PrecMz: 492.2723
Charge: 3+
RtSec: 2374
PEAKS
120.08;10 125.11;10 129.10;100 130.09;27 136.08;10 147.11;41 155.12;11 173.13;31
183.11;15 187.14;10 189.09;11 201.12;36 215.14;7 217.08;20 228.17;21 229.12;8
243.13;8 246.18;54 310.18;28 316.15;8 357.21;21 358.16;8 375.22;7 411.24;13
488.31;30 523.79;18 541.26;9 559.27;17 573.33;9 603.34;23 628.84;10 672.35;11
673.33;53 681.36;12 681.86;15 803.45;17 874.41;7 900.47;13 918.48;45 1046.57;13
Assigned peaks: 129.10 y1-H2O, 130.09 y1-NH3, 147.11 y1, 173.13 a2, 183.11 b2-H2O, 189.09 int. SE-CO, 201.12 b2, 215.14 int. IE-CO, 217.08 int. SE, 228.17 y2-H2O, 229.12 int. EV, 243.13 int. IE, 246.18 y2, 316.15 int. SEV, 357.21 y3-H2O, 358.16 int. DIE, 375.22 y3, 488.31 y4, 523.79 y9²⁺, 573.33 y10²⁺, 603.34 y5, 628.84 y11-H2O²⁺, 672.35 b6, 681.36 y12²⁺, 803.45 y7, 900.47 y8-H2O, 918.48 y8, 1046.57 y9
Candidates:
- LSEVKDSLDIEVK, 99%
Chemical formula: C64H111N15O24
Calculated mass: 1473.7926 Da
Mass error: +1.6 ppm
Share of listed intensity explained: 76%
Protein's organism: Homo sapiens
Measured neutral mass: 1473.795 Da
Order not shown by the fragments: S7-L8

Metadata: The biological material was derived from Homo sapiens. Spectra were acquired by HCD fragmentation.